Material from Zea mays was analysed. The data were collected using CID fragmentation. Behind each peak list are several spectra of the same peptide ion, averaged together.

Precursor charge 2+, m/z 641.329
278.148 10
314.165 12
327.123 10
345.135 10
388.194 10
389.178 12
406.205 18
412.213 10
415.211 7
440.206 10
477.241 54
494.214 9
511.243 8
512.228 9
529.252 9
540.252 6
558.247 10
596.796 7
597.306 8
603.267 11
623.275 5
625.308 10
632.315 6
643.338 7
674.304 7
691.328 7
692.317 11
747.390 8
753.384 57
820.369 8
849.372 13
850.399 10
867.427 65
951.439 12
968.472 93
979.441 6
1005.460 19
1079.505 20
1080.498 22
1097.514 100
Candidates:
1) AIETNLYAQMK - very strong
Modified residues: none
Formula: C56H92N14O18S
Order not shown by the fragments: A1-I2, L6-Y7, M10-K11
Identified fragments: 278.148: y2, 314.165: b3, 327.123: int ETN-18, 345.135: int ETN, 388.194: y3-18, 389.178: y3-17, 406.205: y3, 415.211: b4, 477.241: y4, 511.243: b5-18, 512.228: b5-17, 529.252: b5, 540.252: y9-18^2, 596.796: y10-18^2, 597.306: y10-18^2 13C, 623.275: y5-17, 625.308: b6-17, 632.315: parent-18^2, 753.384: y6, 850.399: y7-17, 867.427: y7, 951.439: y8-17, 968.472: y8, 1079.505: y9-18, 1080.498: y9-18 13C, 1097.514: y9